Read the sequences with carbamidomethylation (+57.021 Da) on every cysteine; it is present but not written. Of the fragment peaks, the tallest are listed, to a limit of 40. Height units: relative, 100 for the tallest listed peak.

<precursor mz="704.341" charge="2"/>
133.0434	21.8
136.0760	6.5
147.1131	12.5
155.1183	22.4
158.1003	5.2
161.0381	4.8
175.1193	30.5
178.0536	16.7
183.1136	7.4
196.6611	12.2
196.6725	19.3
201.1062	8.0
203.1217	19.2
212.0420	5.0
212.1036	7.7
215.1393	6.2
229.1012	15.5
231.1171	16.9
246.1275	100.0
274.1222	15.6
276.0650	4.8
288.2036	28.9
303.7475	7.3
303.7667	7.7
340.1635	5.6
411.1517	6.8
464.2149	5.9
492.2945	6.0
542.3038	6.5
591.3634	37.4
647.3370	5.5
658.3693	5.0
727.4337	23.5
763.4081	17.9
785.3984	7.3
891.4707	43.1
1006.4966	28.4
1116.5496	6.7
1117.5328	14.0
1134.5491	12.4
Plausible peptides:
1. CLQDGAGDVAFVR 99%
PTMs: only the fixed ones
Theoretical neutral mass: 1406.6612 Da
Share of listed intensity explained: 53%
Cleavages seen: 7 of 12
Order not shown by the fragments: C1-L2, G5-A6, G7-D8, A10-V12
Peaks accounted for:
133.0434,a1
175.1193,y1
246.1275,a2
274.1222,b2
492.2945,y4
591.3634,y5
763.4081,y7
891.4707,y9
1006.4966,y10
1116.5496,y11-H2O
1117.5328,y11-NH3
1134.5491,y11

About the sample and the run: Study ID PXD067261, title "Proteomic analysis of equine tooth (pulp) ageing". The biological source of the sample is Equus caballus. Sample details: material: dental pulp of cheek tooth; extract: guanidine hydrochloride extract. Cleaved with trypsin. Measured on Q Exactive HF.